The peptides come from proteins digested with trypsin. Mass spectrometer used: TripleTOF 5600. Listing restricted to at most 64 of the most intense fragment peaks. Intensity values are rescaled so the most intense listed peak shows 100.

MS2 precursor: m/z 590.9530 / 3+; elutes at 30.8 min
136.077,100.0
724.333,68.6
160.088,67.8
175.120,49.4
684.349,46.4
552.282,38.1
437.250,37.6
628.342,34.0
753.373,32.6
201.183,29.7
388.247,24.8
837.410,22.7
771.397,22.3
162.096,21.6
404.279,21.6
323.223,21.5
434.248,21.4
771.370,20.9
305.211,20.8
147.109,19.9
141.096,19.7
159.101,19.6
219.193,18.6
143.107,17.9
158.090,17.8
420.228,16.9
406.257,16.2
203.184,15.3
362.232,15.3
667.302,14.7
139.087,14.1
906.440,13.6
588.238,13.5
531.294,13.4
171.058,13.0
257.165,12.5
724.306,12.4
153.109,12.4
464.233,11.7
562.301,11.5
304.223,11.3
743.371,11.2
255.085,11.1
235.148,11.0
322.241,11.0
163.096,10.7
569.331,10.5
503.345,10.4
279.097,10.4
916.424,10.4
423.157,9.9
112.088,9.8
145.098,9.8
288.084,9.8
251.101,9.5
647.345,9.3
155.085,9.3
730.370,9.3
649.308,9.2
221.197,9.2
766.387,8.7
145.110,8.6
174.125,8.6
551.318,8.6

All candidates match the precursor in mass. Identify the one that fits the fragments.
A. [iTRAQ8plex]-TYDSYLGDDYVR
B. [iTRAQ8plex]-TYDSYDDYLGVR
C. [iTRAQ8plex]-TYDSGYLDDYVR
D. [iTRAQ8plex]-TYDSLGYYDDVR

A, that is, [iTRAQ8plex]-TYDSYLGDDYVR.

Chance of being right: 99%
Ion assignments: immonium Y = 136.077 | y6 = 724.333 | y1 = 175.120 | b3 = 684.349 | y4 = 552.282 | y3 = 437.250 | b4-H2O = 753.373 | y7 = 837.410 | b4 = 771.370 | tag ion = 305.211 | y1-NH3 = 158.090 | y3-NH3 = 420.228 | b1 = 406.257 | y5 = 667.302 | y2-NH3 = 257.165 | b2 = 569.331 | YD internal = 279.097 | b5-H2O = 916.424 | immonium R-NH3 = 112.088 | GDD internal = 288.084 | SY internal = 251.101 | b2-H2O = 551.318